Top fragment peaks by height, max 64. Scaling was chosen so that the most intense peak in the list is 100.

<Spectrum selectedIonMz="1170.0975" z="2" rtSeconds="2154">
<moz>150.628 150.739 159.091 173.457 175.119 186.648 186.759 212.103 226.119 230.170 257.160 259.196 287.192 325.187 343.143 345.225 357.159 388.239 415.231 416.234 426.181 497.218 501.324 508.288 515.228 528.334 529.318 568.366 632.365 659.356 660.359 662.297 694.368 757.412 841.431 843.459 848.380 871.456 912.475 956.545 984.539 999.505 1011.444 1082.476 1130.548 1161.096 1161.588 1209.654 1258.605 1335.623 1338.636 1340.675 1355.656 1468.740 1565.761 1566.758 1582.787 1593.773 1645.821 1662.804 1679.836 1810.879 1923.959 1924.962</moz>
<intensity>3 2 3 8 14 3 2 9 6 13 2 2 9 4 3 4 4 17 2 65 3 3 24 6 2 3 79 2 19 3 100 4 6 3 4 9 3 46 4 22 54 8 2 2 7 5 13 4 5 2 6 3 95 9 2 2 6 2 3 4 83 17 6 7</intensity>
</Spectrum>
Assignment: (tmt)-GEIMPNIPQMSAFWYAVR, 99%
Elemental formula: C105[13C]4H164N25[15N]O27S2
Theoretical neutral mass: 2338.1805 Da
Precursor mass error: -0.0 ppm
Explained intensity: 95%
Cleavages seen: 16 of 17
Protein: Maltose/maltodextrin-binding periplasmic protein (malE, P0AEX9)
Location: 353-370
Measured neutral mass: 2338.180 Da
Order not shown by the fragments: A16-V17
Identified fragments: 175.119: y1, 345.225: y3, 508.288: y4, 694.368: y5, 841.431: y6, 912.475: y7, 999.505: y8, 1130.548: y9, 1258.605: y10, 1355.656: y11, 1468.740: y12, 1582.787: y13, 1679.836: y14, 1810.879: y15, 1923.959: y16, 287.192: b1, 416.234: b2, 529.318: b3, 660.359: b4, 757.412: b5, 871.456: b6, 984.539: b7, 1209.654: b9, 1645.821: b13, 257.160: y2-NH3, 1338.636: y11-NH3, 1565.761: y13-NH3, 1662.804: y14-NH3, 259.196: a1, 388.239: a2, 501.324: a3, 632.365: a4, 843.459: a6, 956.545: a7, 1161.096: prec-H2O^2, 1161.588: prec-NH3^2, 212.103: internal PN, 226.119: internal PQ, 325.187: internal PNI, 343.143: internal MPN, 357.159: internal PQM, 497.218: internal FWY, 515.228: internal PQMSA, 662.297: internal PQMSAF, 159.091: W immonium, 230.170: whole tag, 1566.758: y13-NH3 iso1, 1924.962: y16 iso1

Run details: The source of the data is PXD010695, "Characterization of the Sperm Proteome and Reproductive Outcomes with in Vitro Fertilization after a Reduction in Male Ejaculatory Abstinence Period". The biological source of the sample is Homo sapiens. The protein sample was treated with trypsin for digestion. Instrument = Orbitrap Fusion; fragmentation = HCD.